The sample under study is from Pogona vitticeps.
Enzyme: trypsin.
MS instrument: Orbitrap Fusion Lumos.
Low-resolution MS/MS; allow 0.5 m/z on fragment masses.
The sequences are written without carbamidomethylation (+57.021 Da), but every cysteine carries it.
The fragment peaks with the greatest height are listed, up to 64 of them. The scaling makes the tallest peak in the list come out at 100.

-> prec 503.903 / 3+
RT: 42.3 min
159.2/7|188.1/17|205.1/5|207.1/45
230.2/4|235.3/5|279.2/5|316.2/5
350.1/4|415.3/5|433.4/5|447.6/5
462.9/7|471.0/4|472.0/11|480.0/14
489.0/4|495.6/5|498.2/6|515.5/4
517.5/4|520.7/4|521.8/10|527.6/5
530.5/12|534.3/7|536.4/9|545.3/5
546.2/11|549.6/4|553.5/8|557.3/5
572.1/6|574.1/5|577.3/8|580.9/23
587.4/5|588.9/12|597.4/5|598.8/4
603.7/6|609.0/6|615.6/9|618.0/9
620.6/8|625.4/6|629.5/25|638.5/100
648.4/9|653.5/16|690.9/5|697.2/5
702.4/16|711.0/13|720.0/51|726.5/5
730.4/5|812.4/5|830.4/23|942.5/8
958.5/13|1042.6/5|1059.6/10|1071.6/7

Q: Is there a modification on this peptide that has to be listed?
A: Modifications to report: none.

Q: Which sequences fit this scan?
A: AYDTTKQRPDEW (prob. 99%)

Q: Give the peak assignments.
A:
159.2 → imm(W)
188.1 → y1-NH3
205.1 → y1
207.1 → a2
235.3 → b2
350.1 → b3
480.0 → y7^2+
530.5 → y8^2+
534.3 → b5-H2O
546.2 → y4
580.9 → y9^2+
588.9 → b10^2+
629.5 → y10-H2O^2+
638.5 → y10^2+
653.5 → b11^2+
702.4 → y5
711.0 → y11-H2O^2+
720.0 → y11^2+
830.4 → y6
958.5 → y7
1059.6 → y8

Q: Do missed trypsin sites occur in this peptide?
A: The enzyme failed to cut after K6, giving a count of 1.

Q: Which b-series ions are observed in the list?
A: b2, b3, b10 and b11.